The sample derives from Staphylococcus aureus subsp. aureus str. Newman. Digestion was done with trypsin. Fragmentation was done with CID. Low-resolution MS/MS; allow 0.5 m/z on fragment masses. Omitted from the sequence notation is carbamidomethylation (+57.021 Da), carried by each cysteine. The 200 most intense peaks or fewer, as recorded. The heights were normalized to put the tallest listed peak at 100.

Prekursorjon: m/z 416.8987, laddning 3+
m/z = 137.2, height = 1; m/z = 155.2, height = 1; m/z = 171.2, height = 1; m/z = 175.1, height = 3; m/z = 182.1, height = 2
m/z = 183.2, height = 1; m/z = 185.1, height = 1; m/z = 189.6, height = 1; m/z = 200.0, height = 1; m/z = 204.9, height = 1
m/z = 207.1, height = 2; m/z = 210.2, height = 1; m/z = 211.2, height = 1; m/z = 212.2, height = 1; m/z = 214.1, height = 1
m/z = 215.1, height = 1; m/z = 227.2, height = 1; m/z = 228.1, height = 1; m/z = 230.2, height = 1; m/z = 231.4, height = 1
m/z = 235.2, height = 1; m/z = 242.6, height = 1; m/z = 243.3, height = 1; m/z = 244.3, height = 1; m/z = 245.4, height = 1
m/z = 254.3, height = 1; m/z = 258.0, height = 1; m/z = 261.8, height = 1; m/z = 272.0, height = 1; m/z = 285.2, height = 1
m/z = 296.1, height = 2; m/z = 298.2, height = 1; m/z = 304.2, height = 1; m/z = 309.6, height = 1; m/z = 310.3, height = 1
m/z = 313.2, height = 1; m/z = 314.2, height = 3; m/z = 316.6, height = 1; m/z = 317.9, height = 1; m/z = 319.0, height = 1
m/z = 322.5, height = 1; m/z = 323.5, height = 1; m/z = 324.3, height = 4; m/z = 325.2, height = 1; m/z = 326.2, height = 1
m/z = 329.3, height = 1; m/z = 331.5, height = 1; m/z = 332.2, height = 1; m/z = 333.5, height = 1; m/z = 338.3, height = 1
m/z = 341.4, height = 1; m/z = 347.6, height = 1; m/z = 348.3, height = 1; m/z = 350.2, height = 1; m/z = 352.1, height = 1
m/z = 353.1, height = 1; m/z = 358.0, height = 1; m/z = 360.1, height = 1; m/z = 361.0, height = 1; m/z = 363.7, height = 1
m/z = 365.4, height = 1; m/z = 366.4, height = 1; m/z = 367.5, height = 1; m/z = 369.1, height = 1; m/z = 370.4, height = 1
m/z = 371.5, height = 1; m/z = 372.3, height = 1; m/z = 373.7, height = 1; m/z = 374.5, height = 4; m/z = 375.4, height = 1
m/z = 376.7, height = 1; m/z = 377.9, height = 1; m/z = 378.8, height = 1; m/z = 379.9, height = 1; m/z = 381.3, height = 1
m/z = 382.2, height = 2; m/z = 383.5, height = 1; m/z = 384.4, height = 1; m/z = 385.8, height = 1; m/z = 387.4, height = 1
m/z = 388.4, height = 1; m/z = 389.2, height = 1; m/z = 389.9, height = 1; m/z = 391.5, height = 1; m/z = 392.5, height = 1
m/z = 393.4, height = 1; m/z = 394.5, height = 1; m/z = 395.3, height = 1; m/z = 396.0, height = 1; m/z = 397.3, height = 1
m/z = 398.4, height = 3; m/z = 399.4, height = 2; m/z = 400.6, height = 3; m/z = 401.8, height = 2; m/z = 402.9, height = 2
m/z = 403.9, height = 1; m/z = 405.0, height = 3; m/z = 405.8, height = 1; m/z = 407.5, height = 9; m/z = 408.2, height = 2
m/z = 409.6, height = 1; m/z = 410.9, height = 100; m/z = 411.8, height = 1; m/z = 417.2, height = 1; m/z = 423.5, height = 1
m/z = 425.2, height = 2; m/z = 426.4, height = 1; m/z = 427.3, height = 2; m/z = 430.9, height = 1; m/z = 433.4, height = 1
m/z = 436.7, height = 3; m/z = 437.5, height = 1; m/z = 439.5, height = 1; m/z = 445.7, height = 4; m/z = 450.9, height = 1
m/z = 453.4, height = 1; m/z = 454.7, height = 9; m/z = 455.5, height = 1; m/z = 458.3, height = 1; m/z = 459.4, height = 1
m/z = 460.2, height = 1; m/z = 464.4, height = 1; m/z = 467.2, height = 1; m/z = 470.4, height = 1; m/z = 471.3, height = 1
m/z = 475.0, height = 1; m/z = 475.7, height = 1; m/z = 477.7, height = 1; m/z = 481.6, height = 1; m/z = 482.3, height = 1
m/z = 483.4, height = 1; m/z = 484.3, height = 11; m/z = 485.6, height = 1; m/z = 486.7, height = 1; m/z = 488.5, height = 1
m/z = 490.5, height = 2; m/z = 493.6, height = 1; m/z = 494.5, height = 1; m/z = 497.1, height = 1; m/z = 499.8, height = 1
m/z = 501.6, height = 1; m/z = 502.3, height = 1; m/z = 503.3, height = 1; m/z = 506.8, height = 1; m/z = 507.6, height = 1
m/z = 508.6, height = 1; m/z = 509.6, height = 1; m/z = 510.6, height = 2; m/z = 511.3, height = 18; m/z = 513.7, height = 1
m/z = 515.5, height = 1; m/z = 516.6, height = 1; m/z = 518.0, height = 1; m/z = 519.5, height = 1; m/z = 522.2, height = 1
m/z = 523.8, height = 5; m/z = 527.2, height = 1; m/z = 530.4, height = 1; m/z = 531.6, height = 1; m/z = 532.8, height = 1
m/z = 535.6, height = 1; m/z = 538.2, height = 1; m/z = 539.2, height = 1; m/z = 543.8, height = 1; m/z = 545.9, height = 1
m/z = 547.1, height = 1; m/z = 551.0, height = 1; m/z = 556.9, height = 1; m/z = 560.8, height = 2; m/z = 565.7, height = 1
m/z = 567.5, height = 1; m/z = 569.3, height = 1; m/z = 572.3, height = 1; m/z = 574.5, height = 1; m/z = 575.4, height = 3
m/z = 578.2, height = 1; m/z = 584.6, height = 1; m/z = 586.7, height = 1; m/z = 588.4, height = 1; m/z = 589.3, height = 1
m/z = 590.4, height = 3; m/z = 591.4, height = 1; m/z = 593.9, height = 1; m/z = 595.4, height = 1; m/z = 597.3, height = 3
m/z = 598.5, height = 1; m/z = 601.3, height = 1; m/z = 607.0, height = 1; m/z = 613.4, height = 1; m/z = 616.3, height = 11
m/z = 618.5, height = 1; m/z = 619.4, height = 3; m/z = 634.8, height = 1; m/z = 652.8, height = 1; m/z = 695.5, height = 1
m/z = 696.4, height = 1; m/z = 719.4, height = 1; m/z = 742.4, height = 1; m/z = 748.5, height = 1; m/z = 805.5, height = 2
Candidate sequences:
- QVIR[Label:13C(6)15N(4)]EEGLER[Label:13C(6)15N(4)] (confidence 0.99)
Modified residues: a heavy SILAC label on R4 and a heavy SILAC label on R10
Formula: C39[13C]12H89N9[15N]8O18
Mass error: +0.5 ppm
Bond coverage: 4 of 9
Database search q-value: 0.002
From protein: GMP synthase [glutamine-hydrolyzing] (guaA, A6QE71)
Taxon: Staphylococcus aureus
Measured neutral mass: 1247.674 Da
Residues whose order the peaks leave open: Q1-V2, R4-E6, G7-L8, E9-R10
Fragment assignments:
296.1 y2-18
314.2 y2
324.3 b3-17
410.9 parent-18^3
454.7 y7^2
484.3 y4
511.3 y8^2
523.8 b9-18^2